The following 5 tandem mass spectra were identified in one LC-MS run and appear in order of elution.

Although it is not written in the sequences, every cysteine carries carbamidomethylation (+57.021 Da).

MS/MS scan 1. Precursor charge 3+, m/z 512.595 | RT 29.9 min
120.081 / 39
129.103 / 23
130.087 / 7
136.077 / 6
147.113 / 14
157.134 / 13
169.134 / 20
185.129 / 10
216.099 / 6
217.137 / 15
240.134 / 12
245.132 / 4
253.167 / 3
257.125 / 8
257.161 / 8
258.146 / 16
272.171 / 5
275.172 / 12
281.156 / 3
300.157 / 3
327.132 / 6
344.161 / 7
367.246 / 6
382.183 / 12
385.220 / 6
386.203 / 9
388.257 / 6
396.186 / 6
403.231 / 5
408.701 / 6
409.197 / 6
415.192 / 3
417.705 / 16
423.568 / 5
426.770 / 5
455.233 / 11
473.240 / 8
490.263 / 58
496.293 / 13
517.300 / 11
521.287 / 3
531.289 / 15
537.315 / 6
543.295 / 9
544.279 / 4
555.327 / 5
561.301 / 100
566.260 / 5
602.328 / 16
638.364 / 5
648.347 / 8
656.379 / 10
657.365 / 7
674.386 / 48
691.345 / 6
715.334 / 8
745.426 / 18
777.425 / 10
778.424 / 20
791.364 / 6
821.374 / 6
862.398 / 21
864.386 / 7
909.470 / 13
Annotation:
- y5, 561.30
- y4, 490.26
- y6, 674.39
- Imm-F, 120.08
- y1-H2O, 129.10
- b7, 862.40
- y7, 745.43
- y2-NH3, 258.15
- y1, 147.11
- int(AL-CO), 157.13
- y2, 275.17
- y6-H2O, 656.38
- int(AL), 185.13
- y5-H2O, 543.30
- y3-NH3, 386.20
- y2-H2O, 257.16
- y4-NH3, 473.24
- int(QQ), 257.13
- y1-NH3, 130.09
- int(SQQ), 344.16
- y6-NH3, 657.37
- int(SQ), 216.10
- b6, 791.36
- y3-H2O, 385.22
- b6++, 396.19
- y3, 403.23
- y5-NH3, 544.28
- y5++, 281.16
- b2, 300.16
Top candidate: (ac)-EKQDTFALASQQK
How sure: 0.98
Elemental formula: C66H106N18O24
Organism: Homo sapiens
Precursor neutral mass: 1534.763 Da

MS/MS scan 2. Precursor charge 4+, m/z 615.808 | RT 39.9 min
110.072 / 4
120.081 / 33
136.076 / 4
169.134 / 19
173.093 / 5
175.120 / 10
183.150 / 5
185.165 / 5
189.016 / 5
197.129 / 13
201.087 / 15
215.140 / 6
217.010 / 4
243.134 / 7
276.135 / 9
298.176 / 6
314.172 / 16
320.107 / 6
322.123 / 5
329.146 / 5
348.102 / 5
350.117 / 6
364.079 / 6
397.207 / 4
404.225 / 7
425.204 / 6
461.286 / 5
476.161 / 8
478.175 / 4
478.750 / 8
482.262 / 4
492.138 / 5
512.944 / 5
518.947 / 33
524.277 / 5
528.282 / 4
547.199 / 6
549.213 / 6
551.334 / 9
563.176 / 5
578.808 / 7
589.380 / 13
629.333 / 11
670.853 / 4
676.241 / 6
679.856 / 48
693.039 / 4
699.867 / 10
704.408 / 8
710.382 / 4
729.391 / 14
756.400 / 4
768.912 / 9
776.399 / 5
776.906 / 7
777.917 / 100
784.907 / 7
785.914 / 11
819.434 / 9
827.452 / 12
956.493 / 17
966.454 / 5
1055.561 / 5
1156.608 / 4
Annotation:
- y14++, 777.92
- y12++, 679.86
- y14+++, 518.95
- Imm-F, 120.08
- y8, 956.49
- int(AEI), 314.17
- int(Q(deam)A), 201.09
- y13++, 729.39
- y5+++, 197.13
- y5, 589.38
- y15++, 827.45
- y11++, 629.33
- y1, 175.12
- y7, 819.43
- y14-H2O++, 768.91
- b4-H2O, 476.16
- y6, 704.41
- y8++, 478.75
- int(EI), 243.13
- y10++, 578.81
- int(PVT), 298.18
- b5-H2O, 547.20
- int(EI-CO), 215.14
- b6-H2O, 676.24
- y9, 1055.56
- int(Q(deam)A-CO), 173.09
- y4, 461.29
- y12-H2O++, 670.85
- Imm-H, 110.07
- y9++, 528.28
- y10, 1156.61
Top candidate: GCFQ(deam)AEIVPVTTTVHDDKGTKR
How sure: 0.90
Alternatives: GCFQAEIVPVTTTVHDDKGTKR with an M+1 precursor (0.10)
The 1 Da shift has two readings: isotope or deamidation.
Elemental formula: C105H170N30O36S
Organism: Homo sapiens
Precursor neutral mass: 2459.203 Da

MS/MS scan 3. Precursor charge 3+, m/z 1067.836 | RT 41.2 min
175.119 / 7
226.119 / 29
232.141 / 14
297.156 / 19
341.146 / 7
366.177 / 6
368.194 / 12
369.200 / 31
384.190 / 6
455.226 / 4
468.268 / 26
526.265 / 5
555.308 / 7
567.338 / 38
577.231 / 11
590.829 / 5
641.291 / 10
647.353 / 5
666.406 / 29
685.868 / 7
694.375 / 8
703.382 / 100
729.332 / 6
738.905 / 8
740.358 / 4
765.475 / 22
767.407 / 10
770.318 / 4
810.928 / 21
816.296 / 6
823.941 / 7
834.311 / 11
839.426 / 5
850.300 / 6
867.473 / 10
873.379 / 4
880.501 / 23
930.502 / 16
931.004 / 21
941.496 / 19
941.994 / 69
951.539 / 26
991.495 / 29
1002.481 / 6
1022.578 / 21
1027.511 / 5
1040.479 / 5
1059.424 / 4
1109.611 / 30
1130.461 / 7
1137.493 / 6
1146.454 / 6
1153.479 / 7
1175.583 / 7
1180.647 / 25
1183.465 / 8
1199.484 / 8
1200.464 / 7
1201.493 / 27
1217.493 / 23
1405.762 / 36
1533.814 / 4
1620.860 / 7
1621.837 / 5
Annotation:
- y14++, 703.38
- y5, 567.34
- y14, 1405.76
- y3, 369.20
- y11, 1109.61
- y6, 666.41
- int(PQ), 226.12
- y4, 468.27
- y9, 951.54
- y12, 1180.65
- y8, 880.50
- y7, 765.48
- y10, 1022.58
- y17++, 810.93
- int(PQA), 297.16
- y2, 232.14
- int(PQAA), 368.19
- y18++, 867.47
- y16++, 767.41
- y15++, 738.91
- y14-H2O++, 694.38
- y17, 1620.86
- y1, 175.12
- y11++, 555.31
- y30+++, 1002.48
- int(PQAS), 384.19
- int(PQASAA), 526.27
- y12++, 590.83
- int(PQASA), 455.23
- y16, 1533.81
Top candidate: (ac)-GPADSGWMPQAAPCLSGAPQASAADVVVVHGR
How sure: 0.90
Elemental formula: C137H213N41O44S2
Organism: Homo sapiens
Precursor neutral mass: 3200.486 Da

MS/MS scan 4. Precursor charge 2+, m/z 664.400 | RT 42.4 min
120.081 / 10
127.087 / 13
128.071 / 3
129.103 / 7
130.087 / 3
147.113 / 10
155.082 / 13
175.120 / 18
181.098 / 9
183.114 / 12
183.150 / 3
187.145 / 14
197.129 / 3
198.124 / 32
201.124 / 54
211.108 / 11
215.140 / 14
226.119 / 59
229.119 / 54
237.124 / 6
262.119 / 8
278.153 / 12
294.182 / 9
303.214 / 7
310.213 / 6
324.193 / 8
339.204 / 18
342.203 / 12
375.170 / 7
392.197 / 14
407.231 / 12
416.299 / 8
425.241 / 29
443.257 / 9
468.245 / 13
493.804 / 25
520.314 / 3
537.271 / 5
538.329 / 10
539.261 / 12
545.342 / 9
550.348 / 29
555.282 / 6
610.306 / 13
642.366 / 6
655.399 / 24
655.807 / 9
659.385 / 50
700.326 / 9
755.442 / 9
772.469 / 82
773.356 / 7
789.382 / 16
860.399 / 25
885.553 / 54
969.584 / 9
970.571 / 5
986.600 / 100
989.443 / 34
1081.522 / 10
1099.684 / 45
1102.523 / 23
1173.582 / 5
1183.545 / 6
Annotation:
- y8, 986.60
- y6, 772.47
- a2, 201.12
- y7, 885.55
- b2, 229.12
- y5, 659.39
- y9, 1099.68
- y9++, 550.35
- b4-H2O, 425.24
- y8++, 493.80
- prec-H2O++, 655.40
- y1, 175.12
- int(IT), 215.14
- int(IT-CO), 187.15
- b3, 342.20
- b2-H2O, 211.11
- b5-H2O, 538.33
- y6-NH3, 755.44
- y4, 545.34
- b3-H2O, 324.19
- y3, 416.30
- y2, 303.21
- int(IT-H2O), 197.13
Top candidate: Q(deam)VITLLNELKR
How sure: 0.99
Elemental formula: C59H106N16O18
Organism: Homo sapiens
Precursor neutral mass: 1326.785 Da

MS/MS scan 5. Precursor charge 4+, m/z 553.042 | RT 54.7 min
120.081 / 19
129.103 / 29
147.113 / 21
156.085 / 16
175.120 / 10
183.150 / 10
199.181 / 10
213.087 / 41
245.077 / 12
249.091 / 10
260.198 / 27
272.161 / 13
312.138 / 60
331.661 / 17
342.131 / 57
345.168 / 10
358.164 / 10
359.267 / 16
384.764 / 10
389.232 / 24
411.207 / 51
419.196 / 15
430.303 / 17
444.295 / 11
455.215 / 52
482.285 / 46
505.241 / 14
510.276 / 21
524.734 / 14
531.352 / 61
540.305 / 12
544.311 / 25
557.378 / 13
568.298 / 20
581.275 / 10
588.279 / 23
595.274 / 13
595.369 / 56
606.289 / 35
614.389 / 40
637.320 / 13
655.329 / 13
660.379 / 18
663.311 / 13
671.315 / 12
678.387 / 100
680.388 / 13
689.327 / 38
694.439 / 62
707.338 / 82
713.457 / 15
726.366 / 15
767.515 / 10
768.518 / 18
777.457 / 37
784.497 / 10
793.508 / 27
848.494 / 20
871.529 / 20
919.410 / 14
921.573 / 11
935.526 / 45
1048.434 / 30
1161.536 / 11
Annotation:
- y6, 678.39
- b7, 707.34
- y5, 531.35
- int(PDE), 342.13
- int(PDEL), 455.22
- y9, 935.53
- int(PD), 213.09
- y6-CH4SO, 614.39
- b7-H2O, 689.33
- y7, 777.46
- b6, 606.29
- y1-H2O, 129.10
- y2, 260.20
- y7++, 389.23
- b6-H2O, 588.28
- y1, 147.11
- int(PDELL), 568.30
- y8, 848.49
- y9-CH4SO, 871.53
- Imm-F, 120.08
- y6-H2O, 660.38
- y4, 430.30
- y3, 359.27
- y7-CH4SO, 713.46
- int(AVM(ox)T), 419.20
- b5, 505.24
- b10++, 524.73
- b9, 919.41
- int(LSA), 272.16
- int(PDELLS), 655.33
- int(DE), 245.08
- b11, 1161.54
- b7-H2O++, 345.17
- int(M(ox)T), 249.09
- b11++, 581.28
- y8-CH4SO, 784.50
- int(DEL), 358.16
Top candidate: GGFKDTTPDELLSAVM(ox)TAVLK
How sure: 0.99
Elemental formula: C97H161N23O33S
Organism: Homo sapiens
Precursor neutral mass: 2208.139 Da

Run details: Sampled organism(s): Homo sapiens. The enzyme used for digestion was trypsin. Which fragmentation method? HCD.